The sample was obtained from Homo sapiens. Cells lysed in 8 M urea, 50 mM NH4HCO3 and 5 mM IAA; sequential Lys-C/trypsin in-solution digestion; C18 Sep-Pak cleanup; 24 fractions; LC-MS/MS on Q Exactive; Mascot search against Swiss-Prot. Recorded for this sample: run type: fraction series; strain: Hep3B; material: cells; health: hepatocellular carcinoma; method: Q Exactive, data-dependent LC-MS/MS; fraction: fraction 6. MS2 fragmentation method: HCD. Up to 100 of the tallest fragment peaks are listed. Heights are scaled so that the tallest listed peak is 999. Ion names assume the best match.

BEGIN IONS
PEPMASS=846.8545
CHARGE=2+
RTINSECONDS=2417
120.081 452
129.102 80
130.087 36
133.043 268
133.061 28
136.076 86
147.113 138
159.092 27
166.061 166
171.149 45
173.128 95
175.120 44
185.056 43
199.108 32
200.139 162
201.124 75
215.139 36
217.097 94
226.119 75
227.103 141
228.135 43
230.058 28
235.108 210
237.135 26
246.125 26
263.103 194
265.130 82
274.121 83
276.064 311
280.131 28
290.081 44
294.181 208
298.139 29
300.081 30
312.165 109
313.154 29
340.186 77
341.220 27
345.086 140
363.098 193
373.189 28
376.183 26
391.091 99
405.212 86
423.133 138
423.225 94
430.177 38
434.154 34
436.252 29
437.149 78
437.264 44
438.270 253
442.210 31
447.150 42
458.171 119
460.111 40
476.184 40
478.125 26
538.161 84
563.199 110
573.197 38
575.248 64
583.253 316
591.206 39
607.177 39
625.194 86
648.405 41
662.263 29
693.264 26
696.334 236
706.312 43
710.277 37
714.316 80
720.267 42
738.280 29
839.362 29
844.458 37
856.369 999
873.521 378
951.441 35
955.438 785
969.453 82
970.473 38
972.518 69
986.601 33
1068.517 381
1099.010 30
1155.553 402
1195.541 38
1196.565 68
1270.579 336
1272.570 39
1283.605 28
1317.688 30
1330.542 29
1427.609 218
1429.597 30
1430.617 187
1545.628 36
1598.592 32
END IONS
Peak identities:
y1 +K: 147.11
y2 +F: 294.18
y3 +E: 423.23
y4 +C[Carbamidomethyl]: 583.25
y5 +L: 696.33
y6 +C[Carbamidomethyl]: 856.37
y7 +V: 955.44
y8 +L: 1068.52
y9 +S: 1155.55
y10 +D: 1270.58
y11 +C[Carbamidomethyl]: 1430.62
y12 +D: 1545.63
b2 +FD: 263.10
b3 +C[Carbamidomethyl]: 423.13
b4 +D: 538.16
b5 +S: 625.19
b6 +L: 738.28
y1-H2O: 129.10
y1-NH3: 130.09
y3-H2O: 405.21
b5-H2O: 607.18
b6-H2O: 720.27
a2: 235.11
a6: 710.28
internal SL-CO: 173.13
internal SL: 201.12
internal C[Carbamidomethyl]L-CO: 246.13
internal C[Carbamidomethyl]L: 274.12
internal DC[Carbamidomethyl]: 276.06
internal C[Carbamidomethyl]E: 290.08
internal C[Carbamidomethyl]DS-H2O: 345.09
internal C[Carbamidomethyl]DS: 363.10
internal LVC[Carbamidomethyl]: 373.19
internal DC[Carbamidomethyl]D: 391.09
internal C[Carbamidomethyl]LC[Carbamidomethyl]: 434.15
internal C[Carbamidomethyl]EF: 437.15
internal C[Carbamidomethyl]DSL: 476.18
internal DC[Carbamidomethyl]DS: 478.13
imm. F: 120.08
imm. C(cam): 133.04
Best hit: FDC[Carbamidomethyl]DSLVC[Carbamidomethyl]LC[Carbamidomethyl]EFK
Confidence: almost certain
Elemental formula: C72H109N17O24S3
Calculated mass: 1691.6994 Da
Matched intensity: 65%
Bonds covered: 12 of 12
From protein: p21-activated protein kinase-interacting protein 1 (PAK1IP1, Q9NWT1)
Residues: 230-242
Taxon: Homo sapiens
Precursor neutral mass: 1691.694 Da
Residues the ladder does not order: none